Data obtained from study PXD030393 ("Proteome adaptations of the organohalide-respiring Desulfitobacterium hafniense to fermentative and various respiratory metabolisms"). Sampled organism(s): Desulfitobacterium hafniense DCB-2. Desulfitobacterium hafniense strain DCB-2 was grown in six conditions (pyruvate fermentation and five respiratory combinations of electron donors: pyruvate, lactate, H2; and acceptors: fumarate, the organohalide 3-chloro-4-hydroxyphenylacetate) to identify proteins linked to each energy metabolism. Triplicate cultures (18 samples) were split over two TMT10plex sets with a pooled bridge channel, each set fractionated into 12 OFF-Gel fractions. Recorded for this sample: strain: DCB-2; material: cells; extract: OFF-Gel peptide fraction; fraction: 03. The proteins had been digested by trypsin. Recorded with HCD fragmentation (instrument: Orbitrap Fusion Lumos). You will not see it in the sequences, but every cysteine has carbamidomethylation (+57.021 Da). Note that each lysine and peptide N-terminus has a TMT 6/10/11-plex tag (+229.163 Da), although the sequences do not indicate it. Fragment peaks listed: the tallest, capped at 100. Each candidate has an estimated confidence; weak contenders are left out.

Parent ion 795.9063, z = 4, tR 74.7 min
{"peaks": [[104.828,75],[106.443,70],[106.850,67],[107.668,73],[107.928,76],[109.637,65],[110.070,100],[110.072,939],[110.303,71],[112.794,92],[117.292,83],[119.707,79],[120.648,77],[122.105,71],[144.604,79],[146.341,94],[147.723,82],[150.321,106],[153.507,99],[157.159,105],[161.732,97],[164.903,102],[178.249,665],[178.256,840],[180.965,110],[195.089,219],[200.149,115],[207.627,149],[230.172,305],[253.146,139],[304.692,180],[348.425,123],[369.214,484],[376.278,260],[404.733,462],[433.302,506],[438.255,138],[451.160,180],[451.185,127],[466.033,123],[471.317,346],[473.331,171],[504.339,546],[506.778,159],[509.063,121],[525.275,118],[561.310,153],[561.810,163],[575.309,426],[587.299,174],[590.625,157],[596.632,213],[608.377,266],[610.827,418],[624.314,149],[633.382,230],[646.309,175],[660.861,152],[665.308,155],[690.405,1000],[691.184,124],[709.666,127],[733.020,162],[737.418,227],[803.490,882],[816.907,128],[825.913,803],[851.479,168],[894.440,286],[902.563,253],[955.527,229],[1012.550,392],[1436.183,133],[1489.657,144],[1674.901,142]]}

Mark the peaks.
y1 +K at 376.278, y2 +G at 433.302, y3 +A at 504.339, y4 +E at 633.382, y5 +G at 690.405, y6 +L at 803.490, y7 +V at 902.563, b3 +GLA at 471.317, b4 +H at 608.377, b4^2 at 304.692, b5 +E at 737.418, b5^2 at 369.214, b6^2 +A at 404.733, b7 +F at 955.527, b8 +G at 1012.550, b8^2 at 506.778, b9^2 +H at 575.309, b10^2 +A at 610.827, b14^2 at 825.913, b15^2 +H at 894.440, b15^3 at 596.632, b14-H2O^2 at 816.907, internal-GH at 195.089, immonium H at 110.072, tag ion at 230.172

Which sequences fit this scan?
GLAHEAFGHAVESDHM[Oxidation]QESVLGEAGK (almost certain)

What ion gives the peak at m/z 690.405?
m/z 690.405 is identified as y5, representing the last 5 residues (GEAGK), charge 1+.

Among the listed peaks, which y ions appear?
y1, y2, y3, y4, y5, y6 and y7.